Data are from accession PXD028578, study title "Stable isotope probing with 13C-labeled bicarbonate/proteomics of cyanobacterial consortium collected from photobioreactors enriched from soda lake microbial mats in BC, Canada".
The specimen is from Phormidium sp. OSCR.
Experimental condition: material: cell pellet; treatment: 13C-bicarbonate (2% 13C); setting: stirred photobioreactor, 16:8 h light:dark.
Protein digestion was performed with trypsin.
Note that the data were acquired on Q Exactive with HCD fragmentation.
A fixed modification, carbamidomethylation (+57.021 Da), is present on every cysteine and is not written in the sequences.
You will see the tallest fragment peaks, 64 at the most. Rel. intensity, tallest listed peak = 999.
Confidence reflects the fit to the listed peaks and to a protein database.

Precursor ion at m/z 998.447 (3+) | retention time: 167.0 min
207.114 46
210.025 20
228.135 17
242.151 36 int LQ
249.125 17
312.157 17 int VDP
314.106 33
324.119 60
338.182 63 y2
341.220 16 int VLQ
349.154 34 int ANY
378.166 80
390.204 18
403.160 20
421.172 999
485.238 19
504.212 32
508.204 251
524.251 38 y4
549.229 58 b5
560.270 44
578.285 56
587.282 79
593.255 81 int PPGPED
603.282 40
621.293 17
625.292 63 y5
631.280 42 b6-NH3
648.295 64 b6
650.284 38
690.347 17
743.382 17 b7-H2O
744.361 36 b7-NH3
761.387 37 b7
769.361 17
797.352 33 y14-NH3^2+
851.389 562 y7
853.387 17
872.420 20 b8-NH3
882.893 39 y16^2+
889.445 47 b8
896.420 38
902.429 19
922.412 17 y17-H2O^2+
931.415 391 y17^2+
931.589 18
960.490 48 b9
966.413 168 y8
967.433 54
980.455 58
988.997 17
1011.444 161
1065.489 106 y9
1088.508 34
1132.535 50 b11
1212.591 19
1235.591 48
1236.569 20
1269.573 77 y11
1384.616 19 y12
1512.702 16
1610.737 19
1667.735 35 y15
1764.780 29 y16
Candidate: AEANYVLQAGDPPGPEDGFVDPETGEYR, 90%
Mods: none
Formula: C131H189N33O48
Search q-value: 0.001
Measured neutral mass: 2992.319 Da
Residues the ladder does not order: A1-Y5, G10-D11, G14-E16, G18-F19, P22-E23, G25-E26, Y27-R28